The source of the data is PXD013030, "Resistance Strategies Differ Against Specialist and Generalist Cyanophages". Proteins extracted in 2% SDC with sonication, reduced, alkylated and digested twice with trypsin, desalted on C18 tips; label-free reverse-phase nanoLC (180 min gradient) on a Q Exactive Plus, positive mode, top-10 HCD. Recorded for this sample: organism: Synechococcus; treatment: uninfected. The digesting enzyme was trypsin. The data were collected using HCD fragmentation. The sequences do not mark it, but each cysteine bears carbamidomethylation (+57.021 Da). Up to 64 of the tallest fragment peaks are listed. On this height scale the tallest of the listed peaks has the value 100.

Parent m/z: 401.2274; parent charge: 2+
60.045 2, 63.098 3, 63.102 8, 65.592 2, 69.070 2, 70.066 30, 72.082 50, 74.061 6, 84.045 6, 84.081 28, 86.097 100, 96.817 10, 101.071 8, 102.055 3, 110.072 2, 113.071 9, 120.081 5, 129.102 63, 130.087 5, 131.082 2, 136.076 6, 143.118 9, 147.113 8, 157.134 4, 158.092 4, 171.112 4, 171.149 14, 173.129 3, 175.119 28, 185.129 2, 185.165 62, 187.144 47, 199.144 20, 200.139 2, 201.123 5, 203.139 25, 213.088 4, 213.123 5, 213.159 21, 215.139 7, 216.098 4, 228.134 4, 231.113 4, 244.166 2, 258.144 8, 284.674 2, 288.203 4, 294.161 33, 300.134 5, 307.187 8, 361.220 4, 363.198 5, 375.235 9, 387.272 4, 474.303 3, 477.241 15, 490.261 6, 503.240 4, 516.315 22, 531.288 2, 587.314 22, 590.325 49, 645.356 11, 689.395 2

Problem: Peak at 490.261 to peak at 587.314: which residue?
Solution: Here the gap is 97.053, a match for proline (P) with its residue mass of 97.053.

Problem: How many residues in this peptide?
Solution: 7 amino acid residues.

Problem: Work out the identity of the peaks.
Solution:
mz,ion
175.119,y1
375.235,y3
490.261,y4
587.314,y5
294.161,y5++
215.139,b2
158.092,y1-NH3
74.061,a1
187.144,a2
70.066,immonium P
72.082,immonium V
86.097,immonium L/I

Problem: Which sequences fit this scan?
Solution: TIPDTVR (90%)

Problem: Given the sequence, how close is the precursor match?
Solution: The calculated m/z equals 401.2269; accordingly, the error equals +1.3 ppm.

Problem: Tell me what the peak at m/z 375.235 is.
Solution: m/z 375.235, ion y3, the last 3 residues (TVR), charge 1+.